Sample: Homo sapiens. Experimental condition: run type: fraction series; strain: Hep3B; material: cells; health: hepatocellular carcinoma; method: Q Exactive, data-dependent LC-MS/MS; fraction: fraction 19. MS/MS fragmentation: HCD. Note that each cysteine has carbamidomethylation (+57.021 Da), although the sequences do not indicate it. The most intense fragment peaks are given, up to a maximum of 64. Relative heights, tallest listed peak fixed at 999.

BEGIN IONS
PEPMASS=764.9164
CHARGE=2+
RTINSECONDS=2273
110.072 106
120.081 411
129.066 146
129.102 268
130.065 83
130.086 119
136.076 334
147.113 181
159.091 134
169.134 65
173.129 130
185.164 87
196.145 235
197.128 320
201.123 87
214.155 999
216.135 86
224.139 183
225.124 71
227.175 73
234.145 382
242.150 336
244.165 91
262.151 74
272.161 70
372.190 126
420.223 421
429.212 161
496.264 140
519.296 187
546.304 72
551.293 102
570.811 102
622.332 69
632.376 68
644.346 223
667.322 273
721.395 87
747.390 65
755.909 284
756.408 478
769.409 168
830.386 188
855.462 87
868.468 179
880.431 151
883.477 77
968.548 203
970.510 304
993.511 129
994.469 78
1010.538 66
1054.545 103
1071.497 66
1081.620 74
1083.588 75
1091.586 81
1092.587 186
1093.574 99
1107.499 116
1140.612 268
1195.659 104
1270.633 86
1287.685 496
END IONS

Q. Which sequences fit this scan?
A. QIFGLSNHLVWSK 99%

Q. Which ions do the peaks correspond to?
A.
mz,ion
110.07,imm H
120.08,imm F
129.10,y1-18
130.09,y1-17
147.11,y1
159.09,imm W
173.13,int(LS-28)
201.12,int(LS)
214.16,a2
216.14,y2-18
224.14,b2-18
225.12,b2-17
234.15,y2
242.15,b2
372.19,b3-17
420.22,y3
429.21,b4-17
519.30,y4
546.30,b10-18^2
570.81,y10^2
632.38,y5
644.35,y11^2
755.91,prec-18^2
756.41,prec-17^2
880.43,b8-17
883.48,y7
970.51,y8
993.51,b9-17
1010.54,b9
1083.59,y9
1092.59,b10-17
1140.61,y10
1287.69,y11

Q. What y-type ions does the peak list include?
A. y1, y2, y3, y4, y5, y7, y8, y9, y10 and y11.

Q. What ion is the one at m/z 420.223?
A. The signal at m/z 420.223 corresponds to y3, namely the last 3 residues (WSK), charge 1+.

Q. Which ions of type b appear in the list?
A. b2 and b9.

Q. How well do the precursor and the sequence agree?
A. We calculate m/z 764.9172, so the error is -1.0 ppm.